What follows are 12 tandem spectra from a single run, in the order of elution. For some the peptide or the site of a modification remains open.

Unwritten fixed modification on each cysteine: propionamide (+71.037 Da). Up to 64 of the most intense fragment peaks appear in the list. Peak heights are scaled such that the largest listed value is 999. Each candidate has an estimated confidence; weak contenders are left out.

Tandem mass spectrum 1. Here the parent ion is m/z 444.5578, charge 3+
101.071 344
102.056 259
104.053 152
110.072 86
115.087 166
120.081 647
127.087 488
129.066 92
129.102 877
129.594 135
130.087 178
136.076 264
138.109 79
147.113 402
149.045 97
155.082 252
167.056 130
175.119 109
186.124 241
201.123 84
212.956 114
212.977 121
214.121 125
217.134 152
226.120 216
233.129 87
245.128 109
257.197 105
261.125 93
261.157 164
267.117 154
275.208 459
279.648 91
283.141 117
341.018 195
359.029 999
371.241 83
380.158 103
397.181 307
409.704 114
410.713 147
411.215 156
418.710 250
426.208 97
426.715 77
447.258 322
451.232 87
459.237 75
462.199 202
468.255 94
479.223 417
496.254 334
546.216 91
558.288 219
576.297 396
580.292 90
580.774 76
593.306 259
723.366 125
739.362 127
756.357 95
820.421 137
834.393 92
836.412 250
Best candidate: GPQNVP[Oxidation]FEGDKK (0.75)
Annotation:
- y1+, 147.113
- y2+, 275.208
- y2++, 138.109
- y4+, 447.258
- y5+, 576.297
- y6+, 723.366
- y7+, 836.412
- y7++, 418.710
- y8++, 468.255
- b2+, 155.082
- b3+, 283.141
- b4+, 397.181
- b5+, 496.254
- b7+, 756.357
- y1-H2O+, 129.102
- y1-NH3+, 130.087
- y2-H2O+, 257.197
- y2-NH3++, 129.594
- y5-H2O+, 558.288
- y5-H2O++, 279.648
- y7-H2O++, 409.704
- y8-H2O++, 459.237
- y10-H2O++, 580.292
- y10-NH3++, 580.774
- b4-NH3+, 380.158
- b5-NH3+, 479.223
- a2+, 127.087
- internal NV-CO, 186.124
- internal NV, 214.121
- internal PQ, 226.120
- internal P[Oxidation]F-CO, 233.129
- internal P[Oxidation]F, 261.125
- Q immonium, 101.071
- E immonium, 102.056
- F immonium, 120.081

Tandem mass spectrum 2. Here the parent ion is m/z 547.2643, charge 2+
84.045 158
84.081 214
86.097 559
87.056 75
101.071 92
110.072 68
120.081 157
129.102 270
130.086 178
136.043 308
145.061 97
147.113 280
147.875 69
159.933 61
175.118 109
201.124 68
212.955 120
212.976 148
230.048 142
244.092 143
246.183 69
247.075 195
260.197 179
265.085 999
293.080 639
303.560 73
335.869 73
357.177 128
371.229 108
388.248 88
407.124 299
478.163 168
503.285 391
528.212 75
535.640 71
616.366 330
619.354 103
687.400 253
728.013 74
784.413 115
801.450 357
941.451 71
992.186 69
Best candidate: M[Dioxidation]ENALDQLK (0.90)
Modifications: dioxidation on M1
Calculated mass: 1092.5121 Da
Mass error: +1.8 ppm
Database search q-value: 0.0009
Annotation:
- y1+, 147.113
- y2+, 260.197
- y3+, 388.248
- y4+, 503.285
- y5+, 616.366
- y6+, 687.400
- y7+, 801.450
- b2+, 293.080
- b3+, 407.124
- b4+, 478.163
- y1-H2O+, 129.102
- y1-NH3+, 130.086
- y3-NH3+, 371.229
- y7-NH3+, 784.413
- a1+, 136.043
- a2+, 265.085
- internal EN, 244.092
- internal LDQ, 357.177
- E-H2O immonium, 84.045
- K-NH3 immonium, 84.081
- L/I immonium, 86.097
- N immonium, 87.056
- Q immonium, 101.071

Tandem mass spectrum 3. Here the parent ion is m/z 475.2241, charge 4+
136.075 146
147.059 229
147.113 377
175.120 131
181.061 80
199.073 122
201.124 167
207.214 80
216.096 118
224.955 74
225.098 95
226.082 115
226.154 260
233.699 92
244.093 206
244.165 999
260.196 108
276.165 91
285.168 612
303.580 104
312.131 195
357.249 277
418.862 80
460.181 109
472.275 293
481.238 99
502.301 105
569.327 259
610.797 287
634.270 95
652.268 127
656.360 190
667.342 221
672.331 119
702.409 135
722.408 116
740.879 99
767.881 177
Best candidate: NECFLSHKD[Dehydrated]DSPDLPK (0.30); alternatively NECFLSHKDD[Dehydrated]SPDLPK (0.30); alternatively NECFLS[Dehydrated]HKDDSPDLPK (0.25)
Annotation for the first candidate:
- y1+, 147.113
- y2+, 244.165
- y3+, 357.249
- y4+, 472.275
- y5+, 569.327
- y5++, 285.168
- y6+, 656.360
- y11++, 610.797
- y12++, 667.342
- y13++, 740.879
- b2+, 244.093
- y2-H2O+, 226.154
- y5-H2O++, 276.165
- b2-H2O+, 226.082
- a2+, 216.096
- internal LS, 201.124
- internal SH, 225.098

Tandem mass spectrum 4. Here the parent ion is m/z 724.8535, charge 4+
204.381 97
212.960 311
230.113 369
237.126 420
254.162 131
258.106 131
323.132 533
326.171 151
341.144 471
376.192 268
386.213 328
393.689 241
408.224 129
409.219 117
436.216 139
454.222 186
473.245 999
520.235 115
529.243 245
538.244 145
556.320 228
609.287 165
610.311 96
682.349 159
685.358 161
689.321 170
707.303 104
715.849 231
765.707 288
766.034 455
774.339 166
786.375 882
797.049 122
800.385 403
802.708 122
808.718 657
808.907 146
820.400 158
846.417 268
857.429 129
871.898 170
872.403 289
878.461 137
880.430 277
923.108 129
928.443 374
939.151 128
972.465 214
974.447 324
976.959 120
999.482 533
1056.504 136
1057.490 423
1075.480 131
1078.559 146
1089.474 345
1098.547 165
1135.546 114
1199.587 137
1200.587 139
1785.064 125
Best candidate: EGATLEGERPLPVEAEKN[Deamidated]STPSEPGSGR via the M+1 peak (0.90)
Modifications: deamidation on N18
Calculated mass: 2894.3894 Da
Annotation:
- y4+, 376.192
- y5+, 473.245
- y5++, 237.126
- y7+, 689.321
- y8+, 786.375
- y8++, 393.689
- y10+, 974.447
- y11+, 1089.474
- y12++, 609.287
- y17++, 871.898
- y18++, 928.443
- y22+++, 765.707
- y23+++, 808.718
- y24+++, 846.417
- b3+, 258.106
- b4-H2O+, 341.144
- b5-H2O+, 454.222
- a3+, 230.113
- internal RP, 254.162
- internal PVE, 326.171
- y17++ iso1, 872.403

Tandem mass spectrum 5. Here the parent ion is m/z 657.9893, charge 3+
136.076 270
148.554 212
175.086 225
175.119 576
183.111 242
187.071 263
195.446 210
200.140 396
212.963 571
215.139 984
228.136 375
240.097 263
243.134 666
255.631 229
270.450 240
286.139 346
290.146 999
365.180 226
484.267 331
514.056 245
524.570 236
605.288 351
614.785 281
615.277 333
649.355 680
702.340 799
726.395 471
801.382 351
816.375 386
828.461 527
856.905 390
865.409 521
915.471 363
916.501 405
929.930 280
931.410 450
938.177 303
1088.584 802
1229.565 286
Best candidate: IEQAQRW[Oxidation]IDNPTVDDR (0.70)
Annotation:
- y1+, 175.119
- y2+, 290.146
- y5+, 605.288
- y6+, 702.340
- y7+, 816.375
- y8+, 931.410
- y13++, 801.382
- y14++, 865.409
- y15++, 929.930
- b2+, 243.134
- b6+, 726.395
- y10-H2O++, 614.785
- y10-NH3++, 615.277
- y14-NH3++, 856.905
- a2+, 215.139

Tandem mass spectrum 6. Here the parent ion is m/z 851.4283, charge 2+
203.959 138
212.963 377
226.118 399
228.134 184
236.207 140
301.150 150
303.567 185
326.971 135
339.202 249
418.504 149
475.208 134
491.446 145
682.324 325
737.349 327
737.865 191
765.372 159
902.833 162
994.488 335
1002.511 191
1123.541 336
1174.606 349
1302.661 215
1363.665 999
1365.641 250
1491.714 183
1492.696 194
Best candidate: LPQPE[Methyl]EGATYEGIQR (0.40)
Annotation:
- y9+, 994.488
- y10+, 1123.541
- y12+, 1363.665
- y12++, 682.324
- y13+, 1491.714
- b3+, 339.202
- b7+, 765.372
- y13-H2O++, 737.349
- internal PQ, 226.118

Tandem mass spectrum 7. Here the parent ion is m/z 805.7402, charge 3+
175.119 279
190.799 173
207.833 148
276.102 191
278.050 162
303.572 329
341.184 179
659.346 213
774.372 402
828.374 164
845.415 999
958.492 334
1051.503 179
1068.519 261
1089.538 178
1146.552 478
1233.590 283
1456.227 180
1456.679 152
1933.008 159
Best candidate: NAPSPAATSSLAISGMIADEVQQR via the M+1 peak (0.90)
Modifications: none
Calculated mass: 2413.1907 Da
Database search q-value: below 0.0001
Annotation:
- y1+, 175.119
- y5+, 659.346
- y6+, 774.372
- y7+, 845.415
- y8+, 958.492
- y9+, 1089.538
- y10+, 1146.552
- y11+, 1233.590
- b12+, 1068.519
- y7-NH3+, 828.374
- b12-NH3+, 1051.503
- internal SGM, 276.102
- internal PAAT, 341.184

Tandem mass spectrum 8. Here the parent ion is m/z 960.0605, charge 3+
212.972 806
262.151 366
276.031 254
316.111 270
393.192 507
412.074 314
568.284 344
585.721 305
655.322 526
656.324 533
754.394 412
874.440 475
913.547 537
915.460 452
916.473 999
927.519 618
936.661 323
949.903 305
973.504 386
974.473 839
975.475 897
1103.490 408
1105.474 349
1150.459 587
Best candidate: FPGYYDTMDAGYM[Oxidation]DEEGYVYVMSR via the M+3 peak (0.35); alternatively FPGYYDTM[Oxidation]DAGYMDEEGYVYVMSR via the M+3 peak (0.15); alternatively FP[Oxidation]GYYDTMDAGYMDEEGYVYVMSR via the M+3 peak (0.05)
Annotation for the first candidate:
- y2+, 262.151
- y3+, 393.192
- y5+, 655.322
- y6+, 754.394
- y8+, 974.473
- internal EEG, 316.111
- y5+ iso1, 656.324
- y8+ iso1, 975.475

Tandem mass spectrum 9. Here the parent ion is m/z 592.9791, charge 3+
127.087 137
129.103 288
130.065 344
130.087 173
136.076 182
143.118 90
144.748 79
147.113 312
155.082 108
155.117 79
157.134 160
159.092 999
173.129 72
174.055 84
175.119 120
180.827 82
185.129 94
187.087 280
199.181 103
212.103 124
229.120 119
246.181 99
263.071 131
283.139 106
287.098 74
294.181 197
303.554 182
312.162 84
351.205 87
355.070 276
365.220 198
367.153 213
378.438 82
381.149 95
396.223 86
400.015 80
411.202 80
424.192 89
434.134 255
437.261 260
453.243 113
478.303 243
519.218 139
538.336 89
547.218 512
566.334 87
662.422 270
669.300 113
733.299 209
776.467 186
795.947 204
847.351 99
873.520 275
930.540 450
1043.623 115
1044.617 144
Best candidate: M[Oxidation]DGNIWLGPNAILAFK via the M+1 peak (0.99)
Modifications: oxidation on M1
Calculated mass: 1774.9076 Da
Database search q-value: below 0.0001
Annotation:
- y1+, 147.113
- y2+, 294.181
- y3+, 365.220
- y4+, 478.303
- y6+, 662.422
- y7+, 776.467
- y8+, 873.520
- y8++, 437.261
- y9+, 930.540
- y10+, 1043.623
- b2+, 263.071
- b4+, 434.134
- b5+, 547.218
- b6+, 733.299
- y1-H2O+, 129.103
- y1-NH3+, 130.087
- b6-CH4SO+, 669.300
- internal GP-CO, 127.087
- internal GP, 155.082
- internal AI-CO, 157.134
- internal AI, 185.129
- internal PN, 212.103
- internal PNA, 283.139
- internal DGN, 287.098
- internal PNAI, 396.223
- W immonium, 159.092

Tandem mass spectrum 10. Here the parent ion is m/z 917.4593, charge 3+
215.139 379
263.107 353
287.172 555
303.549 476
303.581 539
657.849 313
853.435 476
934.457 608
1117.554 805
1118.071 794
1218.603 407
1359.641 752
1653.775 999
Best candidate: GSGLDSPVAVTIFFGAN[Deamidated]DSALKDENPK (0.45); alternatively GSGLDSPVAVTIFFGANDSALKDEN[Deamidated]PK (0.10)
Annotation for the first candidate:
- y13+, 1359.641
- y15+, 1653.775
- y17++, 934.457
- y23++, 1218.603
- internal TI, 215.139

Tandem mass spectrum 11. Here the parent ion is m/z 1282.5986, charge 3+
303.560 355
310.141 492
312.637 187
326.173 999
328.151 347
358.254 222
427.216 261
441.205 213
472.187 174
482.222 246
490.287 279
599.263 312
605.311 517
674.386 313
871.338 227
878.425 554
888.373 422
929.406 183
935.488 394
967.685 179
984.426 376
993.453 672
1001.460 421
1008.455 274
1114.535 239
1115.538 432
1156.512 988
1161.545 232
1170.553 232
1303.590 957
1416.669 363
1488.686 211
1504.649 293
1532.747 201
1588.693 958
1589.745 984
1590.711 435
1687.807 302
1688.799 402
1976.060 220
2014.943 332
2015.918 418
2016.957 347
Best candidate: QGLEAMEEILTSSDPLDPTEVGDLFYDCVDTEIK via the M+2 peak (0.90)
Modifications: only the fixed ones
Calculated mass: 3842.7642 Da
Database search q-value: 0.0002
Annotation:
- y4+, 490.287
- y5+, 605.311
- y7+, 878.425
- y8+, 993.453
- y9+, 1156.512
- y10+, 1303.590
- y11+, 1416.669
- y13+, 1588.693
- y14+, 1687.807
- y17+, 2014.943
- y20++, 1170.553
- b8+, 888.373
- b9+, 1001.460
- b10+, 1114.535
- y20-H2O++, 1161.545
- b5-NH3+, 482.222
- b8-NH3+, 871.338
- b9-NH3+, 984.426
- internal PTE-H2O, 310.141
- internal DPL, 326.173
- internal PTE, 328.151
- internal LDPT, 427.216
- internal PTEVGD, 599.263
- b10+ iso1, 1115.538
- y14+ iso1, 1688.799

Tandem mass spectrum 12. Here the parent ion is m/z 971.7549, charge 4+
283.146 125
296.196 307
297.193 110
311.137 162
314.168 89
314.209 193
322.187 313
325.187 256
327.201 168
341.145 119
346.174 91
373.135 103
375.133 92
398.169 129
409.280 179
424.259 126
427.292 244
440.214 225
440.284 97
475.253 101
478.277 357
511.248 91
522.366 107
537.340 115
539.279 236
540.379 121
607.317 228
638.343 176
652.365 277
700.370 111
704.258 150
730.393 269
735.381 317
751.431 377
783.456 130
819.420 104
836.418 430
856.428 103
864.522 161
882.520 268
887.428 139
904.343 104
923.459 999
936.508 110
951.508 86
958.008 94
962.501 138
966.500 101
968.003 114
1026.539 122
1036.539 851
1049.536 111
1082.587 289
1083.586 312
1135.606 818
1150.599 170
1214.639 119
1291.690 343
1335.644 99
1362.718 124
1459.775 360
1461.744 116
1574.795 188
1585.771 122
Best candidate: LSILLDQVAEMQDELSYFLVDPAGVVLSTQEGVFR via the M+2 peak (0.99)
Modifications: none
Calculated mass: 3880.9809 Da
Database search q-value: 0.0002
Annotation:
- y2+, 322.187
- y4+, 478.277
- y5+, 607.317
- y6+, 735.381
- y7+, 836.418
- y8+, 923.459
- y9+, 1036.539
- y10+, 1135.606
- y12+, 1291.690
- y13+, 1362.718
- y14+, 1459.775
- y14++, 730.393
- y15+, 1574.795
- b3+, 314.209
- b4+, 427.292
- b5+, 540.379
- b7+, 783.456
- b8+, 882.520
- b14+, 1585.771
- y20-H2O++, 1083.586
- b3-H2O+, 296.196
- b4-H2O+, 409.280
- b5-H2O+, 522.366
- b8-H2O+, 864.522
- internal YF, 311.137
- internal PAGV, 325.187
- internal AGVV, 327.201
- internal DPAG, 341.145
- internal QDE, 373.135
- internal MQD, 375.133
- internal SYF, 398.169
- internal FLVD, 475.253
- internal PAGVVL, 537.340

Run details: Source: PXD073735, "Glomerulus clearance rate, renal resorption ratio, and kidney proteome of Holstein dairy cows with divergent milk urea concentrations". The sample was obtained from Bos taurus. Proteolysis: trypsin. Instrument used: Q Exactive HF.